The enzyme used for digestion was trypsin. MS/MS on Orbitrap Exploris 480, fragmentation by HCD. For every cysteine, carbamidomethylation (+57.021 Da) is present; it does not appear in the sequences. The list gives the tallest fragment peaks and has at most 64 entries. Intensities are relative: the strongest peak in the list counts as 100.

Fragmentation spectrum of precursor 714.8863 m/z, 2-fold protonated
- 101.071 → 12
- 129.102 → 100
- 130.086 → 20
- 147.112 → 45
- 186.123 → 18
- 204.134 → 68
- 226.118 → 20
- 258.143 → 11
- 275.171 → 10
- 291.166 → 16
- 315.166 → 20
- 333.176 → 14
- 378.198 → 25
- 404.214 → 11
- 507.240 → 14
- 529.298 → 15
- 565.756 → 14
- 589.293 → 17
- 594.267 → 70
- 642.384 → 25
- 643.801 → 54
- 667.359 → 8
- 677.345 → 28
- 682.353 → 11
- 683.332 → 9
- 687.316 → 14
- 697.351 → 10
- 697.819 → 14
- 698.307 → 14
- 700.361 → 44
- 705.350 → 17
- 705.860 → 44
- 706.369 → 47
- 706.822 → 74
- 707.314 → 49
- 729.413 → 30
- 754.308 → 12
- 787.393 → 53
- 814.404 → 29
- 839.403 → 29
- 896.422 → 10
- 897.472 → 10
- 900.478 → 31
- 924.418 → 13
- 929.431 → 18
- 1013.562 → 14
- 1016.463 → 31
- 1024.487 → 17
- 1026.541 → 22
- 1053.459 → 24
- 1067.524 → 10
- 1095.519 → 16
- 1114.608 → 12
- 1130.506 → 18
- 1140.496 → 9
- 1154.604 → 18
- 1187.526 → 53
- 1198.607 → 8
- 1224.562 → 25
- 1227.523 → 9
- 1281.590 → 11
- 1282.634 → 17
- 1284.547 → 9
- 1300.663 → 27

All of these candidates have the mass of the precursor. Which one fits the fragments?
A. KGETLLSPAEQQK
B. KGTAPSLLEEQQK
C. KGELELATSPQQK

The peptide is KGETLLSPAEQQK (A).

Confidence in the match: firm, 99%
Ion assignments: 101.07 immonium Q, 129.10 y1-H2O, 130.09 y1-NH3, 147.11 y1, 186.12 b2, 258.14 y2-NH3, 275.17 y2, 315.17 b3, 529.30 b5, 642.38 b6, 682.35 y6-H2O, 683.33 y6-NH3, 700.36 y6, 706.37 parent-NH3++, 729.41 b7, 787.39 y7, 900.48 y8, 1013.56 y9, 1026.54 b10, 1114.61 y10, 1154.60 b11, 1300.66 y12